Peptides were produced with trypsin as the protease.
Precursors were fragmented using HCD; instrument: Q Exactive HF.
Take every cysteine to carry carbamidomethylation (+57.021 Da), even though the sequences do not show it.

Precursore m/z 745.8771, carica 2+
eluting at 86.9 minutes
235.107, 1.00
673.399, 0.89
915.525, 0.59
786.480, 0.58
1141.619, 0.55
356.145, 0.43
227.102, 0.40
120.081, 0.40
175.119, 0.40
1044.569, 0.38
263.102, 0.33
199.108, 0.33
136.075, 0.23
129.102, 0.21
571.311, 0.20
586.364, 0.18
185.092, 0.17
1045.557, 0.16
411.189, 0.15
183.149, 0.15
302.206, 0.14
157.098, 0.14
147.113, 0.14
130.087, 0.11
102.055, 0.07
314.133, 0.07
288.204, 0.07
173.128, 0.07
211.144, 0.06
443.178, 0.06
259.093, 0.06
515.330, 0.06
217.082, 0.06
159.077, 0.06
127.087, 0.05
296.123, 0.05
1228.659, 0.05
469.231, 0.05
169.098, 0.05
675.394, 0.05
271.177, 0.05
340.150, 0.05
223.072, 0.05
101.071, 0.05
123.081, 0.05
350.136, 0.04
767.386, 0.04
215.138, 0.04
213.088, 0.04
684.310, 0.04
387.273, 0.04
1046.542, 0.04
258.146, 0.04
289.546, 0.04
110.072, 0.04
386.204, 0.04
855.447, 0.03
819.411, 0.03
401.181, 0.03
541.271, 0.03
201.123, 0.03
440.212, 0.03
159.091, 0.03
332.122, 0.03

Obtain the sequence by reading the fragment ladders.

Converting the precursor at m/z 745.8771 (2+) to neutral mass gives 1489.740 Da.

y ions, from the C-terminus, starting at water plus a proton (19.018):
y1 175.119: +156.101 = R
y2 288.204: +113.085 = L/I
y3 387.273: +99.069 = V
y4 515.330: +128.057 = Q
y5 586.364: +71.034 = A
y6 673.399: +87.035 = S
y7 786.480: +113.081 = L/I
y8 915.525: +129.045 = E
y9 1044.569: +129.044 = E
y10 1141.619: +97.050 = P
y11 1228.659: +87.040 = S
Step from the last y ion to MH+: 262.09 = possibly D + F, or M + M

b ladder (N-terminus first), start = proton (1.007):
b2 263.102: +262.095 = possibly D + F, or M + M
b3 350.136: +87.034 = S

These singly charged ions give only part of the sequence: {262.095}SPEELSAQVLR. I and L are not distinguished.

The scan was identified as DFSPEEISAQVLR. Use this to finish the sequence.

262.095: DF, 262.095 by calculation
Total: 1489.741 Da calculated, 1489.740 Da from the precursor.

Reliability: 99%
Peak annotations: 175.12 = y1; 288.20 = y2; 387.27 = y3; 515.33 = y4; 586.36 = y5; 673.40 = y6; 786.48 = y7; 915.53 = y8; 1044.57 = y9; 1141.62 = y10; 571.31 = y10 2+; 1228.66 = y11; 263.10 = b2; 350.14 = b3; 271.18 = y2-NH3; 332.12 = b3-H2O; 235.11 = a2; 157.10 = int(SP-CO); 159.08 = int(SA); 173.13 = int(IS-CO); 185.09 = int(SP); 199.11 = int(PE-CO); 201.12 = int(IS); 227.10 = int(PE); 259.09 = int(EE); 296.12 = int(SPE-H2O); 314.13 = int(SPE); 356.15 = int(PEE); 386.20 = int(SAQV); 443.18 = int(SPEE); 469.23 = int(PEEI); 101.07 = imm(Q); 102.06 = imm(E); 120.08 = imm(F)